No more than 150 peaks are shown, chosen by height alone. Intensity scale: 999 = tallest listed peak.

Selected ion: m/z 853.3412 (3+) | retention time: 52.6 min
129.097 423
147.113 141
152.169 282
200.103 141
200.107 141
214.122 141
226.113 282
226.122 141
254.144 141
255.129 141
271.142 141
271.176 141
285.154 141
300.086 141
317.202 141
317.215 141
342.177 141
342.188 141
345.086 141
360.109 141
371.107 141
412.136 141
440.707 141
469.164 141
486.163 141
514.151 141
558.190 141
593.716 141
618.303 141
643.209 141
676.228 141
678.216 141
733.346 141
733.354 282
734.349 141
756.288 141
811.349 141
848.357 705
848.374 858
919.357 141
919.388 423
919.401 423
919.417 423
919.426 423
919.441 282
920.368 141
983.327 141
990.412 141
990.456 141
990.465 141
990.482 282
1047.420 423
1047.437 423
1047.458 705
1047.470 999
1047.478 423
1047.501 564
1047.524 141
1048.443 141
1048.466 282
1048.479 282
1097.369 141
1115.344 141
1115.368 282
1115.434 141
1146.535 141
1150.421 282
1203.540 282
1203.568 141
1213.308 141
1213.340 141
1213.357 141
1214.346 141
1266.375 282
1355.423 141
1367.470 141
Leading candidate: AGAAADS[+79.9663]DDEDDAAGVGAADDGEDGIK
Confidence: near certain, 99%
Other candidates: none close
Chemical formula: C96H149N28O52P
Mass error: +15.8 ppm
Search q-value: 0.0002
Source protein: Small-subunit processome Utp12 domain-containing protein (CHLRE_10g438700v5, A0A2K3DAC8)
Protein's organism: Chlamydomonas reinhardtii
Measured neutral mass: 2557.002 Da
Peak assignments: y(8) = 848.357, y(11) = 1047.458, y(9) = 919.401, b(12)-H3PO4 = 1115.368, y(13) = 1203.540, b(13)-H2O = 1266.375, y(1) = 147.113, b(3) = 200.103, b(4) = 271.142, int. AGVG = 285.154, y(3) = 317.215, b(5) = 342.177, y(6) = 618.303, y(7) = 733.346, b(9)-H3PO4 = 756.288, y(10) = 990.456, y(12) = 1146.535, b(12) = 1213.357, b(14) = 1355.423

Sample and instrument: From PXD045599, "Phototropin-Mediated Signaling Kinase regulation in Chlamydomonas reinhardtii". The sample originates from Chlamydomonas reinhardtii. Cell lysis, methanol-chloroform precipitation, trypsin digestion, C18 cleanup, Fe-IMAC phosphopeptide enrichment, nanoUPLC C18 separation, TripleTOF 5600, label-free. The proteins had been digested by trypsin. Source instrument: TripleTOF 5600.